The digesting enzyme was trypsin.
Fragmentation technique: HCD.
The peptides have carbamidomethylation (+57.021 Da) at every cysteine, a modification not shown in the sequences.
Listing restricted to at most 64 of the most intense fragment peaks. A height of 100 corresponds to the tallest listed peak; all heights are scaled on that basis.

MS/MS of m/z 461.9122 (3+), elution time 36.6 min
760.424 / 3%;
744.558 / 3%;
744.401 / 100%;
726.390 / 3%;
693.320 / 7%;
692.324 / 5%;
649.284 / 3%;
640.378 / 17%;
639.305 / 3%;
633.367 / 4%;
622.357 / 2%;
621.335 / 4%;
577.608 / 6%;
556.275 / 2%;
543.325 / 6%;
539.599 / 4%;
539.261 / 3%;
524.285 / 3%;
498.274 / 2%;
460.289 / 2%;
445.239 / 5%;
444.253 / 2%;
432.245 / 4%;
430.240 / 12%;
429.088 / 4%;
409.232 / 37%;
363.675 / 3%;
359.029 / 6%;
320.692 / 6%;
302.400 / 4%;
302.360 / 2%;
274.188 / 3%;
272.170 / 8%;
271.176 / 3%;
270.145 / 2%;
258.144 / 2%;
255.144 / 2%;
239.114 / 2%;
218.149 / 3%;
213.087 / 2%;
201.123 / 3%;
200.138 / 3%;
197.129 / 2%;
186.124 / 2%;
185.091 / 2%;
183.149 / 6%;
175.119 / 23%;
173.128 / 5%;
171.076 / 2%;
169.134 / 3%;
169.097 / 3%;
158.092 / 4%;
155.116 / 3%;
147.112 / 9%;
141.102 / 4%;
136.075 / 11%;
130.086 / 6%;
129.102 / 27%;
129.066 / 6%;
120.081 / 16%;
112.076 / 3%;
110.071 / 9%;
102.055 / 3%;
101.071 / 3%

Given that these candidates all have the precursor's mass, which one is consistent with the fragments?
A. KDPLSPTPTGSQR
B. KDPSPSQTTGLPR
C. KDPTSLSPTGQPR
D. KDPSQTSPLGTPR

Best fit: D
Matching the b and y ions to the spectrum gives 1 for A, 4 for B, 2 for C and 7 for D.

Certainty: firm, 99%
Annotation: y_1 175.119 | y_6 640.378 | y_4 430.240 | y_2 272.170 | y_5 543.325 | y_6(2+) 320.692 | y_1-NH3 158.092 | b_7-H2O(2+) 363.675 | imm(Q) 101.071 | b_6-H2O 639.305 | y_2-NH3 255.144 | b_5 556.275